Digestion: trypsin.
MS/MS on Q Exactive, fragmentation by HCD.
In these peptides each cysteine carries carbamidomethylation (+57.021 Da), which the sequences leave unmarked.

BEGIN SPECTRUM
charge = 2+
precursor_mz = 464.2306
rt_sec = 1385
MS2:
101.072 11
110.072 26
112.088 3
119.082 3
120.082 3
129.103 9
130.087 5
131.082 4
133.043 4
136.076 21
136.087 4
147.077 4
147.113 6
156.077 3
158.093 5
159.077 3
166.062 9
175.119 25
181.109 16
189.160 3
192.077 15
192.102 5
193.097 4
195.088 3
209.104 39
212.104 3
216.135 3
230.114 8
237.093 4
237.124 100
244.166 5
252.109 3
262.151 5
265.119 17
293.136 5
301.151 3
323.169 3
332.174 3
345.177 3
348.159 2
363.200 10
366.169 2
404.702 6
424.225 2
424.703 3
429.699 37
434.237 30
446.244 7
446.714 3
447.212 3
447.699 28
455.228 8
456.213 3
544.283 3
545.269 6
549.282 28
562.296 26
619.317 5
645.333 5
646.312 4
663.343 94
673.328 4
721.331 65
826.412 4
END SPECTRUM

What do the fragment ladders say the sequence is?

Precursor at m/z 464.2306 and 2+, hence neutral mass 926.447 Da.

y fragments, read from the C-terminus, starting with one water and one proton (19.018):
y1 175.119: +156.101 = R
y2 262.151: +87.032 = S
y3 363.200: +101.049 = T
y4 434.237: +71.037 = A
y5 562.296: +128.059 = Q
y6 663.343: +101.047 = T
y7 826.412: +163.069 = Y
Step from the final y ion to the whole peptide (MH+): 101.04 = T

Take a proton (1.007) as the start and read the b series from the N-terminus:
b2 265.119: +264.112 = a gap that may be T + Y (this step gives no order)
b3 366.169: +101.050 = T

Answer: the peptide is TYTQATSR, with calculated mass 926.446 Da.

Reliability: 0.99
Annotated peaks: 101.072 = immonium Q; 112.088 = immonium R-NH3; 136.076 = immonium Y; 158.093 = y1-NH3; 175.119 = y1; 212.104 = internal-TQ-H2O; 230.114 = internal-TQ; 237.124 = a2; 262.151 = y2; 265.119 = b2; 301.151 = internal-TQA; 323.169 = y6-H2O^2+; 332.174 = y6^2+; 348.159 = b3-H2O; 363.200 = y3; 366.169 = b3; 404.702 = y7-H2O^2+; 434.237 = y4; 455.228 = precursor-H2O^2+; 544.283 = y5-H2O; 545.269 = y5-NH3; 562.296 = y5; 645.333 = y6-H2O; 646.312 = y6-NH3; 663.343 = y6; 826.412 = y7